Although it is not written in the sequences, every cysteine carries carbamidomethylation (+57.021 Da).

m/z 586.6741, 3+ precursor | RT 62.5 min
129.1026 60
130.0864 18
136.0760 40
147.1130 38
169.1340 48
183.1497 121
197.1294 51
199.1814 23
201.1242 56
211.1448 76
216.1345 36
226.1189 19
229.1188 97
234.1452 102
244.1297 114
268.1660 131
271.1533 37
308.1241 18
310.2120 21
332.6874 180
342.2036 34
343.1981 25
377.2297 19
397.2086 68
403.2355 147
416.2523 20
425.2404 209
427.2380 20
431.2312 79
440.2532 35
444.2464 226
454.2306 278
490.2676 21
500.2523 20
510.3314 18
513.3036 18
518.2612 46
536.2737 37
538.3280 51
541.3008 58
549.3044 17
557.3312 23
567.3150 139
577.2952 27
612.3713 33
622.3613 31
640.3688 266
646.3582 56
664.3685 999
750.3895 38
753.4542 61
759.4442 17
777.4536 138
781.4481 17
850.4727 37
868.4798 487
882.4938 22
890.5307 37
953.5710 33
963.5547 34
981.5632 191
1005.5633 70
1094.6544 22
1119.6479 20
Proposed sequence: KDTVPVLDLLPLGYSK [0.99]
Modifications: none
Calculated mass: 1756.9975 Da
Mass error: +1.7 ppm
Share of listed intensity explained: 91%
Cleavages seen: 13 of 15
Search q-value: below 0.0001
Protein match: Large ribosomal subunit protein uL15 (FUG_LOCUS562532, A0A2H3GGS3)
Position in protein: 96-111
Taxon: Gibberella zeae
Order not shown by the fragments: K1-D2, T3-V4
Assigned peaks: 129.10 y1-H2O | 130.09 y1-NH3 | 136.08 immonium Y | 147.11 y1 | 169.13 int VP-CO | 183.15 int LP-CO | 197.13 int VP | 201.12 int TV | 211.14 int LP | 216.13 a2 | 226.12 b2-H2O | 229.12 int LD | 234.15 y2 | 244.13 b2 | 268.17 int PLG | 271.15 b5 2+ | 308.12 int GYS | 310.21 int PVL | 332.69 y6 2+ | 342.20 int LDL | 377.23 b7 2+ | 397.21 y3 | 416.25 a4 | 425.24 int PVLD | 431.23 int PLGY | 444.25 b4 | 454.23 y4 | 513.30 a5 | 518.26 int PLGYS | 538.33 int PVLDL | 541.30 b5 | 549.30 y5-H2O | 567.32 y5 | 612.37 a6 | 622.36 b6-H2O | 640.37 b6 | 646.36 y6-H2O | 664.37 y6 | 753.45 b7 | 759.44 y7-H2O | 777.45 y7 | 850.47 b8-H2O | 868.48 b8 | 890.53 y8 | 953.57 a9 | 963.55 b9-H2O | 981.56 b9 | 1005.56 y9 | 1094.65 b10

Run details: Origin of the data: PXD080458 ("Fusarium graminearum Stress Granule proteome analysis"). Sample species: Fusarium graminearum. The peptides result from digestion with trypsin. MS used: Q Exactive.